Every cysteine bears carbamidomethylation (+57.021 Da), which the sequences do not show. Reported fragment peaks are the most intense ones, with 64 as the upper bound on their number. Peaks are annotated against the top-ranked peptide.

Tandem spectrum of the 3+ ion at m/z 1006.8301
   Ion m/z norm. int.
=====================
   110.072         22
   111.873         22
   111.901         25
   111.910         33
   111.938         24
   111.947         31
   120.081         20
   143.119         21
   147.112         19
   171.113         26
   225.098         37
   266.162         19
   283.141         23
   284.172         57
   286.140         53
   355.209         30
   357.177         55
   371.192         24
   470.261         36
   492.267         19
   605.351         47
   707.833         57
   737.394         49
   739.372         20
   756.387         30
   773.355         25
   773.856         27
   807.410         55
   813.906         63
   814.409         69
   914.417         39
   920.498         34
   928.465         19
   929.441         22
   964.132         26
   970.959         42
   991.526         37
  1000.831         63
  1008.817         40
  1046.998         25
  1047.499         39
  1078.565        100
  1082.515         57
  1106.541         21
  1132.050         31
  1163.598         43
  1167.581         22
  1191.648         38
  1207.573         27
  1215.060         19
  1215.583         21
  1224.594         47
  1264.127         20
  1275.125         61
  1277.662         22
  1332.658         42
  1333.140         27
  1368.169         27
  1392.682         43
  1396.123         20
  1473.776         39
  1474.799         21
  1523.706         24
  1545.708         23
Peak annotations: y_1 at 147.112 | y_2 at 284.172 | y_3 at 355.209 | y_4 at 492.267 | y_5 at 605.351 | y_7 at 807.410 | y_8 at 920.498 | y_9 at 991.526 | y_10 at 1078.565 | y_11 at 1191.648 | y_14 at 1473.776 | y_14++ at 737.394 | y_19++ at 1046.998 | y_20++ at 1082.515 | y_21++ at 1132.050 | y_22++ at 1167.581 | y_23++ at 1224.594 | y_24++ at 1275.125 | b_2 at 171.113 | b_3 at 286.140 | b_4 at 357.177 | b_5 at 470.261 | b_8 at 756.387 | b_13 at 1277.662 | b_14++ at 707.833 | b_15 at 1545.708 | b_15++ at 773.355 | b_18++ at 914.417 | b_19++ at 970.959 | b_22++ at 1106.541 | b_24++ at 1207.573 | b_25++ at 1264.127 | b_26++ at 1332.658 | b_27++ at 1368.169 | y_2-H2O at 266.162 | y_23-H2O++ at 1215.583 | b_8-NH3 at 739.372 | a_2 at 143.119 | parent-H2O+++ at 1000.831 | internal PNA at 283.141 | internal ADAL at 371.192 | immonium H at 110.072 | b_15++ 13C at 773.856 | y_19++ 13C at 1047.499
Hits:
* VADALTNAVAHVDDMPNALSALSDLHAHK, carrying a sodium ion in place of a proton (+21.982 Da) at an undetermined site: very likely, 90%
Protein: Hemoglobin subunit alpha (HBA1, P69905)
Location: 63-91
Species: Homo sapiens
Observed mass: 3017.468 Da

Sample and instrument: Organism of origin: Homo sapiens. Experimental condition: material: tracheal aspirate; clinical group: intubated premature infant with lung injury. Proteins were digested with trypsin. Spectra were acquired by HCD fragmentation; the instrument was Q Exactive.